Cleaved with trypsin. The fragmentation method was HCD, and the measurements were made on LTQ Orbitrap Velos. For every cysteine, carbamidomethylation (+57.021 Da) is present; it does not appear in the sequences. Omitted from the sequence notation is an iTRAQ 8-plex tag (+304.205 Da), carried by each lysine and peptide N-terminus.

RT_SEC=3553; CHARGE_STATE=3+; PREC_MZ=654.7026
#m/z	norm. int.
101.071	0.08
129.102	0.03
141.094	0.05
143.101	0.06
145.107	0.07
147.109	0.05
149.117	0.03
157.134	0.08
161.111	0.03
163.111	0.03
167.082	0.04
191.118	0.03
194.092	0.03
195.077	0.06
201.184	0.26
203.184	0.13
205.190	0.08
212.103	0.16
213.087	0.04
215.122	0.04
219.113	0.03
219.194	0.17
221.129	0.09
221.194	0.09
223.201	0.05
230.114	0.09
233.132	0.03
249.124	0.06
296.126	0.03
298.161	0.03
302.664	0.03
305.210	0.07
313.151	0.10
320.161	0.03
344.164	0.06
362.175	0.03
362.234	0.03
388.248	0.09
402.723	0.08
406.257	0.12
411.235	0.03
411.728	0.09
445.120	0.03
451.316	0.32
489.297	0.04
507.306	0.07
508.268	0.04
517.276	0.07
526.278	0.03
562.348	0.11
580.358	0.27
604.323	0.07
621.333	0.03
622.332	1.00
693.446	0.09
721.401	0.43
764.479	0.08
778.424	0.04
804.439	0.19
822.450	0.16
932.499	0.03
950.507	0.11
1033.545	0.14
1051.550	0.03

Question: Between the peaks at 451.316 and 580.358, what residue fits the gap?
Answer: That is a gap of 129.042, so it matches glutamate (E) (residue mass 129.043).

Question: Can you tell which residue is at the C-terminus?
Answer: Lysine, written K.

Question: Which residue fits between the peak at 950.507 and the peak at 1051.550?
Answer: Gap: 101.043 | Match: threonine (T) | Residue mass: 101.048

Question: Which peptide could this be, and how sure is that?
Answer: TTDVTQTFAIEK (99%)

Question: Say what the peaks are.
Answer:
101.071: immonium Q
191.118: FA-CO internal
212.103: TQ-H2O internal
219.113: FA internal
221.129: TF-CO internal
230.114: TQ internal
249.124: TF internal
305.210: tag ion
320.161: TFA internal
406.257: b1
451.316: y1
489.297: b2-H2O
507.306: b2
562.348: y2-H2O
580.358: y2
604.323: b3-H2O
622.332: b3
693.446: y3
721.401: b4
764.479: y4
804.439: b5-H2O
822.450: b5
932.499: b6-H2O
950.507: b6
1033.545: b7-H2O
1051.550: b7

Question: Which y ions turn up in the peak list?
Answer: y1, y2, y3 and y4.

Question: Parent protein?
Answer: Hepatocyte growth factor activator serine protease (Hgfac, F7ELL4, Rattus norvegicus), residues 506 to 517.

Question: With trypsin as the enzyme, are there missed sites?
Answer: The peptide contains none.